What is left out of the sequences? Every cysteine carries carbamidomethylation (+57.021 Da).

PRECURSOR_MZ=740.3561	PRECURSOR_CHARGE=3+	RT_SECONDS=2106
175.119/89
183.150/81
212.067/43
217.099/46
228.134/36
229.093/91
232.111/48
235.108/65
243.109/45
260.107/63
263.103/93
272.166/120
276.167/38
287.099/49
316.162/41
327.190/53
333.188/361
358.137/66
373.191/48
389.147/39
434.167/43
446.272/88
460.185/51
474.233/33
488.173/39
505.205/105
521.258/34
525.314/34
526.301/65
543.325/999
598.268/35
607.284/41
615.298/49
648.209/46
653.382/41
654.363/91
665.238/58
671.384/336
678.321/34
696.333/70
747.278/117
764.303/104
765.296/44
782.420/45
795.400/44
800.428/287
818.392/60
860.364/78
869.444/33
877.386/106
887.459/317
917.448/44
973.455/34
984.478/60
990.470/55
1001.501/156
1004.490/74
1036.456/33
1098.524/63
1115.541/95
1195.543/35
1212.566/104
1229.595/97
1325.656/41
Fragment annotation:
- 175.12: y1 +R
- 276.17: y2 +T
- 333.19: y3 +G
- 446.27: y4 +I
- 543.33: y5 +P
- 272.17: y5(2+)
- 671.38: y6 +Q
- 800.43: y7 +E
- 887.46: y8 +S
- 1001.50: y9 +N
- 1115.54: y10 +N
- 1229.60: y11 +N
- 615.30: y11(2+)
- 263.10: b2 +FD
- 434.17: b4 +GN
- 505.21: b5 +A
- 665.24: b6 +C
- 764.30: b7 +V
- 877.39: b8 +I
- 990.47: b9 +L
- 316.16: y3-17
- 525.31: y5-18
- 526.30: y5-17
- 654.36: y6-17
- 327.19: y6-18(2+)
- 782.42: y7-18
- 869.44: y8-18
- 984.48: y9-17
- 1098.52: y10-17
- 1212.57: y11-17
- 1325.66: y12-17
- 488.17: b5-17
- 648.21: b6-17
- 747.28: b7-17
- 860.36: b8-17
- 973.46: b9-17
- 235.11: a2
- 228.13: int LN
- 229.09: int NN
- 232.11: int CV-28
- 243.11: int GNA
- 260.11: int CV
- 287.10: int DGN
- 358.14: int DGNA
- 373.19: int CVI
Putative peptide: FDGNACVILNNNSEQPIGTR (50%); or FDGNACVLLNNNSEQPIGTR (50%)
The sequence fits with Ile and with Leu.

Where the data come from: Enzyme: trypsin. Fragmentation was carried out by HCD.